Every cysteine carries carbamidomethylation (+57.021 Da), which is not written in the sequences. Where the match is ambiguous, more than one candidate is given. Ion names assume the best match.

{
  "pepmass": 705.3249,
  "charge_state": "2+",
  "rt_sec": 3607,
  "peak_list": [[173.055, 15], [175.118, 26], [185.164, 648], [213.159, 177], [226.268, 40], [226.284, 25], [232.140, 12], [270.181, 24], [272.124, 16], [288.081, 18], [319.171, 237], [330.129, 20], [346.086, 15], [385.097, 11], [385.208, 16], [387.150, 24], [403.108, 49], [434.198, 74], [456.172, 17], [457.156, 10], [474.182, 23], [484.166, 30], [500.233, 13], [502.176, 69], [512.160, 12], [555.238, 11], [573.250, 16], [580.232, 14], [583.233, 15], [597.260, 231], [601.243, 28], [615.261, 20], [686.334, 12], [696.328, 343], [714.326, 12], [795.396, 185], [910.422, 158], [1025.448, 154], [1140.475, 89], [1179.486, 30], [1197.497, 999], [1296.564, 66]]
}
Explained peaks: 175.118 is y1, 232.140 is y2, 319.171 is y3, 434.198 is y4, 597.260 is y5, 696.328 is y6, 795.396 is y7, 910.422 is y8, 1025.448 is y9, 1140.475 is y10, 1197.497 is y11, 1296.564 is y12, 213.159 is b2, 270.181 is b3, 385.208 is b4, 500.233 is b5, 615.261 is b6, 714.326 is b7, 580.232 is y5-NH3, 1179.486 is y11-H2O, 185.164 is a2, 686.334 is a7, 173.055 is internal GD, 272.124 is internal VGD, 288.081 is internal GDD, 330.129 is internal DDV, 346.086 is internal DDD, 387.150 is internal VGDD, 403.108 is internal GDDD
Proposed sequence: LVGDDDVVYDSGR, 90%
Modified residues: none
Bond coverage: 12 of 12
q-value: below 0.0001
Protein match: Iron-sulfur cluster biosynthesis family (CHLRE_07g338350v5, A0A2K3DKE5)
Location: 569-581
Species: Chlamydomonas reinhardtii
Measured neutral mass: 1408.635 Da

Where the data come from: The study covers Synechocystis sp. PCC 6803 and Chlamydomonas reinhardtii. Proteolytic enzyme: trypsin. Precursor fragmentation: HCD.